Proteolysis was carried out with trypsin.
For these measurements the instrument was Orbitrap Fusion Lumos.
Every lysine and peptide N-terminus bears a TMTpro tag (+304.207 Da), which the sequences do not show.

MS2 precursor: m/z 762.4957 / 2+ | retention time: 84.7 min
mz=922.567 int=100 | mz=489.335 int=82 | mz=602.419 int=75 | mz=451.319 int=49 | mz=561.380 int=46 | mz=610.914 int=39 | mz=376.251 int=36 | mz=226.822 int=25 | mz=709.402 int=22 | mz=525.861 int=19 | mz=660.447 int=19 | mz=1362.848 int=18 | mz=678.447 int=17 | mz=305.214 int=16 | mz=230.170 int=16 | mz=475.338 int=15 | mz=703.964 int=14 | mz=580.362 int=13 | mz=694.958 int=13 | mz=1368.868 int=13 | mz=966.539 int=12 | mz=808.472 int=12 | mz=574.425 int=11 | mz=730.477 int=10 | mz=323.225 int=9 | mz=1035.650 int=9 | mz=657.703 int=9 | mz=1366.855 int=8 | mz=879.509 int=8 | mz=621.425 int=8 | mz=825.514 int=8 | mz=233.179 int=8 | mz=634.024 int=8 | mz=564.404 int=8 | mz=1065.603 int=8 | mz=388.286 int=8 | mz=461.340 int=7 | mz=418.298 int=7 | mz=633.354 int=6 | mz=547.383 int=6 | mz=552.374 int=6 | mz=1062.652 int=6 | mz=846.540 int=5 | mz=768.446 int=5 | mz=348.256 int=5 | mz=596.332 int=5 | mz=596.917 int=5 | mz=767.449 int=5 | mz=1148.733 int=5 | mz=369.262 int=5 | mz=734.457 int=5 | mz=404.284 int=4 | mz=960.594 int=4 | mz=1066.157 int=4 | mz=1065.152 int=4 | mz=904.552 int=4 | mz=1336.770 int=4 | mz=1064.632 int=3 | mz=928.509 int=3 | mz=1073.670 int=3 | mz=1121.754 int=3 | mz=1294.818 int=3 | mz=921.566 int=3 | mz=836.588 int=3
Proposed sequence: ALIPFGGIK
Estimated probability: 50%
Also possible: AIIPFGGIK, probability 50%
Mass alone cannot separate the I and L versions.
Precursor neutral mass: 1522.977 Da
What each peak is under the best match:
mz=922.567 int=100 = y6 | mz=489.335 int=82 = b2 | mz=602.419 int=75 = b3 | mz=451.319 int=49 = y1 | mz=561.380 int=46 = ? | mz=610.914 int=39 = ? | mz=376.251 int=36 = b1 | mz=226.822 int=25 = ? | mz=709.402 int=22 = ? | mz=525.861 int=19 = ? | mz=660.447 int=19 = ? | mz=1362.848 int=18 = ? | mz=678.447 int=17 = y4 | mz=305.214 int=16 = whole tag | mz=230.170 int=16 = ? | mz=475.338 int=15 = ? | mz=703.964 int=14 = ? | mz=580.362 int=13 = ? | mz=694.958 int=13 = ? | mz=1368.868 int=13 = ? | mz=966.539 int=12 = ? | mz=808.472 int=12 = ? | mz=574.425 int=11 = a3 | mz=730.477 int=10 = ? | mz=323.225 int=9 = ? | mz=1035.650 int=9 = y7 | mz=657.703 int=9 = ? | mz=1366.855 int=8 = ? | mz=879.509 int=8 = ? | mz=621.425 int=8 = y3 | mz=825.514 int=8 = y5 | mz=233.179 int=8 = ? | mz=634.024 int=8 = ? | mz=564.404 int=8 = y2 | mz=1065.603 int=8 = ? | mz=388.286 int=8 = ? | mz=461.340 int=7 = a2 | mz=418.298 int=7 = ? | mz=633.354 int=6 = ? | mz=547.383 int=6 = ? | mz=552.374 int=6 = ? | mz=1062.652 int=6 = ? | mz=846.540 int=5 = b5 | mz=768.446 int=5 = ? | mz=348.256 int=5 = a1 | mz=596.332 int=5 = ? | mz=596.917 int=5 = ? | mz=767.449 int=5 = ? | mz=1148.733 int=5 = y8 | mz=369.262 int=5 = ? | mz=734.457 int=5 = ? | mz=404.284 int=4 = ? | mz=960.594 int=4 = ? | mz=1066.157 int=4 = ? | mz=1065.152 int=4 = ? | mz=904.552 int=4 = ? | mz=1336.770 int=4 = ? | mz=1064.632 int=3 = ? | mz=928.509 int=3 = ? | mz=1073.670 int=3 = b8 | mz=1121.754 int=3 = ? | mz=1294.818 int=3 = ? | mz=921.566 int=3 = ? | mz=836.588 int=3 = ?